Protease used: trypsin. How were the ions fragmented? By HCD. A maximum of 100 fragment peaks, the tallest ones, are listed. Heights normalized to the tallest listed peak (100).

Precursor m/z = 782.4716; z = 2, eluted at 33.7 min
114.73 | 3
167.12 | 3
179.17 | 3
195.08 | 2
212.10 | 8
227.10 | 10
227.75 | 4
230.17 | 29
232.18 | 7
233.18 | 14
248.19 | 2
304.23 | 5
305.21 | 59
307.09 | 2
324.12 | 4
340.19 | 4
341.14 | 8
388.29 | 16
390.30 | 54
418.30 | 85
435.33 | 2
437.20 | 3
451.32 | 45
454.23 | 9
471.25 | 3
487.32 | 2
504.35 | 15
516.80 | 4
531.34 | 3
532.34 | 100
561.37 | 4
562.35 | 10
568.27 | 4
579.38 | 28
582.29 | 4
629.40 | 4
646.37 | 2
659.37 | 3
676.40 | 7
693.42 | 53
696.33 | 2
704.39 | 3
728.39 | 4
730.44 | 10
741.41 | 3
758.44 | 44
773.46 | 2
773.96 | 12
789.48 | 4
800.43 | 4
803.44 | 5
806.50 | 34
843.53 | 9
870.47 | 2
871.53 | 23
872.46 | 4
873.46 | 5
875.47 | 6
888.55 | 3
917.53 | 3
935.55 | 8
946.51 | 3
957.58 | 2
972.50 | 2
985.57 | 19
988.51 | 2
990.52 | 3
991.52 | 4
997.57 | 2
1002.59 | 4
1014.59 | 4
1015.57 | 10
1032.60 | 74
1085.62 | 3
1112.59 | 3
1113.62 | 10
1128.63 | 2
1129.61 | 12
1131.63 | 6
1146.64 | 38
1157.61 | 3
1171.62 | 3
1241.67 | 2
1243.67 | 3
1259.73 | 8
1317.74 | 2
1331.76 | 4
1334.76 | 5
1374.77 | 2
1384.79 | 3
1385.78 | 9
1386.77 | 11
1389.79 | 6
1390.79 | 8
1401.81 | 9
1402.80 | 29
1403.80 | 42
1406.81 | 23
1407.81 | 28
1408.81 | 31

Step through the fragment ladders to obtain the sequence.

The neutral mass of the precursor (m/z 782.4716, 2+) is 1562.929 Da.

We read the y series from the C-terminus, starting from water plus a proton (19.018):
y1 451.32: +432.30 = K(+304.21)
y2 579.38: +128.06 = Q
y3 693.42: +114.04 = N
y4 806.50: +113.08 = L/I
y5 935.55: +129.05 = E
y6 1032.60: +97.05 = P
y7 1146.64: +114.04 = N
From the last y ion to the whole peptide (MH+): 417.30 = L/I with the terminal +304.21

b series read N-terminus first; origin at a proton (1.007):
b1 418.30: +417.29 = L/I with the terminal +304.21
b2 532.34: +114.04 = N
b3 629.40: +97.06 = P
b4 758.44: +129.04 = E
b5 871.53: +113.09 = L/I
b6 985.57: +114.04 = N
b7 1113.62: +128.05 = Q
From the last b ion up to MH+ less water: 432.31 = K(+304.21)

The peptide that matches is [+304.2071]-INPELNQK[+304.2071], with a calculated mass of 1562.928 Da. Note that the steps do not separate L from I.

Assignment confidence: 99%
Peak annotations: 532.34: b2; 418.30: b1; 1032.60: y6; 305.21: cleaved tag; 390.30: a1; 693.42: y3; 451.32: y1; 758.44: b4; 1146.64: y7; 806.50: y4; 579.38: y2; 871.53: b5; 985.57: b6; 504.35: a2; 773.96: prec-NH3²⁺; 1129.61: y7-NH3; 227.10: internal PE; 1113.62: b7; 1015.57: y6-NH3; 730.44: a4; 562.35: y2-NH3; 843.53: a5; 454.23: internal NPEL; 935.55: y5; 212.10: internal NP; 341.14: internal NPE; 676.40: y3-NH3; 629.40: b3; 561.37: y2-H2O; 1014.59: y6-H2O; 789.48: y4-NH3; 582.29: internal PELNQ; 340.19: internal PEL; 516.80: y6²⁺; 1085.62: a7; 917.53: y5-H2O; 741.41: b4-NH3; 1128.63: y7-H2O; 773.46: prec-H2O²⁺; 957.58: a6